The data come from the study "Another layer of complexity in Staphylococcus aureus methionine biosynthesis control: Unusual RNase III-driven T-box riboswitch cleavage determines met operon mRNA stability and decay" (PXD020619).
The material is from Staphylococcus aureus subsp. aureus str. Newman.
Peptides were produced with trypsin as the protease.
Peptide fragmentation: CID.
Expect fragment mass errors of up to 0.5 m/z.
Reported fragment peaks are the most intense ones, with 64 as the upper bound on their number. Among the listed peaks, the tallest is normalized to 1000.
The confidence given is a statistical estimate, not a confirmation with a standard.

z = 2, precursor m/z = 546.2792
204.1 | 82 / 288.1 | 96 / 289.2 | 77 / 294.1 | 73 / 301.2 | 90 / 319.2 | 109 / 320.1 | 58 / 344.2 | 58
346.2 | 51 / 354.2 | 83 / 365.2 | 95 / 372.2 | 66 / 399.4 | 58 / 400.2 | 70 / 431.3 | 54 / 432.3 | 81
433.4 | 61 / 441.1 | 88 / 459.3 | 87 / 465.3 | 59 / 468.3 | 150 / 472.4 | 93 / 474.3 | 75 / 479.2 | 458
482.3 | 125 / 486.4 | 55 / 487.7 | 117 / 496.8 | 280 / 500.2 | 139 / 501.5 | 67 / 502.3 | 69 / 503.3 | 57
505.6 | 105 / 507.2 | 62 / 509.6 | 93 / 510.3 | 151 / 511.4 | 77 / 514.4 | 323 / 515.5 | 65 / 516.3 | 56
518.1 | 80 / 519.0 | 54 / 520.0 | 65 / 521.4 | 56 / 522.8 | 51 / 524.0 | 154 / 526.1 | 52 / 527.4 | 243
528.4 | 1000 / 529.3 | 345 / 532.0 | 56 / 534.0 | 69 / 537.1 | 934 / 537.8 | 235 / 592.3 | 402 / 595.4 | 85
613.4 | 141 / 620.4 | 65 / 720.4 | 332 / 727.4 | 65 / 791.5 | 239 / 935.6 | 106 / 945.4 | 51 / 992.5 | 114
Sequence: VGGSAQINAM[Oxidation]K
Conf.: 99%
Modified residues: oxidation on M10
Chemical formula: C44H78N14O16S
Precursor error: -0.2 ppm
Matched intensity: 45%
Bonds covered: 9 of 10
From protein: ATP synthase subunit alpha (atpA, A6QIU9)
Position in protein: 366-376
Organism: Staphylococcus aureus
Neutral mass: 1090.544 Da
Stretches of unproven order: G3-S4
Matched peaks: 294.1 = y2, 301.2 = b4, 344.2 = a5, 354.2 = b5-18, 365.2 = y3, 372.2 = b5, 468.3 = y9^2, 479.2 = y4, 482.3 = b6-18, 496.8 = y10^2, 500.2 = b6, 537.1 = parent-18^2, 592.3 = y5, 595.4 = b7-18, 613.4 = b7, 720.4 = y6, 727.4 = b8, 791.5 = y7, 935.6 = y9, 945.4 = b10, 992.5 = y10